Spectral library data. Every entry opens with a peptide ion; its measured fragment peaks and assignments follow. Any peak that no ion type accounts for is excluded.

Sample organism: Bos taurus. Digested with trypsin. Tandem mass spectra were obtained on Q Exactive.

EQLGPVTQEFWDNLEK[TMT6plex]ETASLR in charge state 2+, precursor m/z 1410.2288
[102.055,133] (a1)
[120.081,220] (Imm-F)
[155.081,332] (internal GP)
[159.091,128] (Imm-W)
[169.133,736] (internal PV-CO)
[175.119,585] (y1)
[197.128,265] (internal PV)
[201.123,103] (internal VT)
[230.114,234] (a2)
[230.170,999] (cleaved tag)
[240.097,494] (b2-H2O)
[241.082,119] (b2-NH3)
[254.150,197] (internal GPV)
[258.108,601] (b2)
[280.165,200] (internal PVT-H2O)
[298.175,161] (internal PVT)
[353.182,222] (b3-H2O)
[355.198,114] (internal GPVT)
[359.156,117] (internal TQE)
[375.234,175] (y3)
[410.203,209] (b4-H2O)
[446.273,183] (y4)
[547.320,338] (y5)
[676.363,166] (y6)
[1033.619,289] (y7)
[1098.567,147] (y16++)
[1162.663,182] (y8)
[1196.620,182] (y18++)
[1225.133,247] (y19++)
[1275.746,117] (y9)
[1372.761,138] (y10-NH3)
[1389.791,563] (y10)
[1401.227,294] (precursor-H2O++)
[1401.709,687] (precursor-NH3++)
[1504.811,173] (y11)
[1505.825,177] (y11 iso1)
[1690.901,163] (y12)
Assignment confidence: very high

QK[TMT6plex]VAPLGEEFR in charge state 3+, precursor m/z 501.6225
[101.071,200] (a1)
[120.081,134] (Imm-F)
[158.092,125] (y1-NH3)
[175.119,285] (y1)
[183.149,411] (internal PL-CO)
[187.071,129] (internal GE)
[211.144,124] (internal PL)
[230.170,976] (cleaved tag)
[234.660,332] (b2-H2O++)
[243.665,230] (b2++)
[268.165,82] (internal VAP)
[284.195,177] (b3-H2O++)
[284.687,110] (b3-NH3++)
[293.200,427] (b3++)
[305.161,88] (y2-NH3)
[316.114,79] (internal GEE)
[319.714,56] (b4-H2O++)
[322.187,356] (y2)
[397.209,83] (internal PLGE)
[424.219,89] (y7++)
[451.231,87] (y3)
[458.329,82] (a2)
[469.297,296] (b2-NH3)
[486.323,990] (b2)
[528.367,50] (internal K[TMT6plex]VA)
[568.365,139] (b3-NH3)
[585.393,138] (b3)
[637.293,434] (y5)
[639.402,87] (b4-NH3)
[656.430,100] (b4)
[750.378,306] (y6)
[829.413,60] (y7-H2O)
[830.404,93] (y7-NH3)
[847.430,999] (y7)
[918.467,109] (y8)
Assignment confidence: very high

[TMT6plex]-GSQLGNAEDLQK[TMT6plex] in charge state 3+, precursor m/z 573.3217
[101.072,68] (Imm-Q)
[102.056,98] (Imm-E)
[158.093,54] (internal NA-CO)
[172.072,115] (internal GN)
[186.087,62] (internal NA)
[201.087,81] (internal AE)
[201.123,133] (internal DL-CO)
[229.119,46] (internal DL)
[230.170,999] (cleaved tag)
[243.109,56] (internal GNA)
[244.157,54] (y2-NH3++)
[245.077,41] (internal ED)
[316.114,54] (internal AED)
[374.223,125] (b2)
[376.276,736] (y1)
[474.287,140] (a3)
[486.326,51] (y2-H2O)
[487.309,204] (y2-NH3)
[502.282,677] (b3)
[504.335,546] (y2)
[587.372,103] (a4)
[598.340,41] (b4-NH3)
[615.366,266] (b4)
[617.421,200] (y3)
[672.388,295] (b5)
[732.445,223] (y4)
[758.436,52] (a6)
[786.431,248] (b6)
[857.466,58] (b7)
[861.490,82] (y5)
[1101.536,132] (b9)
Assignment confidence: very high